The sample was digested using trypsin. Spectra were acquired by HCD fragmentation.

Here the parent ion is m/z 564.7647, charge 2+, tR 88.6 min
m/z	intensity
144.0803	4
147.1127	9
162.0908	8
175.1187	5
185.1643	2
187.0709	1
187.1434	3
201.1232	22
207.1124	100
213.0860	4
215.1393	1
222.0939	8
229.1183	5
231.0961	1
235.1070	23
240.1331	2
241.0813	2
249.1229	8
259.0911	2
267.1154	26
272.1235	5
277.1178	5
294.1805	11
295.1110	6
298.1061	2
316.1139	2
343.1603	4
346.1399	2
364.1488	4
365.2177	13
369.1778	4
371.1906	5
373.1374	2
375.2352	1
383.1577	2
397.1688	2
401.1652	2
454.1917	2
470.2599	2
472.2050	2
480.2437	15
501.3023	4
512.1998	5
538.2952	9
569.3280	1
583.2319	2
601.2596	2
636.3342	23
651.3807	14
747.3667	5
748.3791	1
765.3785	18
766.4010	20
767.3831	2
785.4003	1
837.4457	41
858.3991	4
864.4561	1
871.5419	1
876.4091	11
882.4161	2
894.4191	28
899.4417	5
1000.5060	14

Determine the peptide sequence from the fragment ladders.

Neutral mass 1127.515 Da (precursor m/z 564.7647, 2+).

y ions read from the C-terminal end; the starting point is water plus a proton (19.018):
y1 147.1127: +128.0949 = K
y2 294.1805: +147.0678 = F
y3 365.2177: +71.0372 = A
y4 480.2437: +115.0260 = D
y? 636.3342: +156.0905 = perhaps R, or G + V (order unknown)
y? 765.3785: +129.0443 = E
y? 894.4191: +129.0406 = E
Whole peptide (MH+) minus the last y ion: 234.10 = perhaps A + Y, or F + S, or H + P (order unknown)

b fragments, read from the N-terminus, starting with one proton (1.007):
b2 235.1070: +234.0997 = perhaps A + Y, or F + S, or H + P (order unknown)
b3 364.1488: +129.0418 = E

Result: <gap 234.0997>EE<gap 156.0905>DAFK, incomplete where a mass is shown.

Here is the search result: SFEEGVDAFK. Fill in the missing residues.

234.0997: SF, 234.100 by calculation
156.0905: GV, 156.090 by calculation
Whole peptide: calculated 1127.514 Da, measured 1127.515.

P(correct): 99%
Annotated peaks:
147.1127,y1
187.0709,EG internal
207.1124,a2
231.0961,EE-28 internal
235.1070,b2
241.0813,EE-18 internal
249.1229,FE-28 internal
259.0911,EE internal
272.1235,GVD internal
277.1178,FE internal
294.1805,y2
316.1139,EEG internal
343.1603,GVDA internal
346.1399,b3-18
364.1488,b3
365.2177,y3
401.1652,EGVD internal
480.2437,y4
636.3342,y6
747.3667,y7-18
765.3785,y7
876.4091,y8-18
894.4191,y8